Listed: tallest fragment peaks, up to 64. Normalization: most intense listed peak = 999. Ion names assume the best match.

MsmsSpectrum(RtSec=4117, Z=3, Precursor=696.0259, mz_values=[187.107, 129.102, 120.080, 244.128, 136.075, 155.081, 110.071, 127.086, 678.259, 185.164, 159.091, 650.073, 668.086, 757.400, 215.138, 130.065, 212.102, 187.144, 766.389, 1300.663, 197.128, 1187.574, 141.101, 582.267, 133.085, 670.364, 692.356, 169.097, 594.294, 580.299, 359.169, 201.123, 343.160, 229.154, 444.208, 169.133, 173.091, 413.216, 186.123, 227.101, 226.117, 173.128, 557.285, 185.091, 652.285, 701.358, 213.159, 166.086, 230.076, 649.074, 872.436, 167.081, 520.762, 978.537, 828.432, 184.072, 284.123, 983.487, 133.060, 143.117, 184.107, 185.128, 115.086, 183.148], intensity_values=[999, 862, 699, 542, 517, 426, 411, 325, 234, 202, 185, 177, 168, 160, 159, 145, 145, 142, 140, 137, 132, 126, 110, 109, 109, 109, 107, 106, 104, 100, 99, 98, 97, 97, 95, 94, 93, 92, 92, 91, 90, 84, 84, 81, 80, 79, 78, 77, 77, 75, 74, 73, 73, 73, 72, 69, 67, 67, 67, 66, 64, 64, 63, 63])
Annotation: y2 at 187.107; y3 at 244.128; b5 at 557.285; b6 at 670.364; b7 at 757.400; b9 at 983.487; b10^2 at 520.762; b11 at 1187.574; b11^2 at 594.294; b12 at 1300.663; b13^2 at 701.358; b16^2 at 872.436; y2-H2O at 169.097; y3-H2O at 226.117; b13-H2O^2 at 692.356; internal-PEG at 284.123; internal-IND at 343.160; internal-TIND at 444.208; immonium H at 110.071; immonium F at 120.080
Likeliest peptide: SGKFHISPEGFLTINDVGPA (high, 99%)
Mods: none
Mass error: +1.3 ppm
Backbone bonds with an ion: 11 of 19
Source protein: Peroxidasin homolog (PXDN, Q92626)
Protein positions: 568-587
Measured neutral mass: 2085.056 Da

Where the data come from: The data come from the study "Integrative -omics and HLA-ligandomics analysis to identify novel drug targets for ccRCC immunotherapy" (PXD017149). The sample under study is from Homo sapiens. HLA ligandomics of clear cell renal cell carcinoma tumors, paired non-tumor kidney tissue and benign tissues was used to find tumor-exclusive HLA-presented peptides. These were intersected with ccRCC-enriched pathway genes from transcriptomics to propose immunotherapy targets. Sample conditions: material: tumor tissue; clinical group: clear cell renal cell carcinoma; extract: HLA class II peptides (Tü39 and L243 immunoprecipitation). No protease step here; the peptides were measured undigested. Acquired on LTQ Orbitrap with HCD.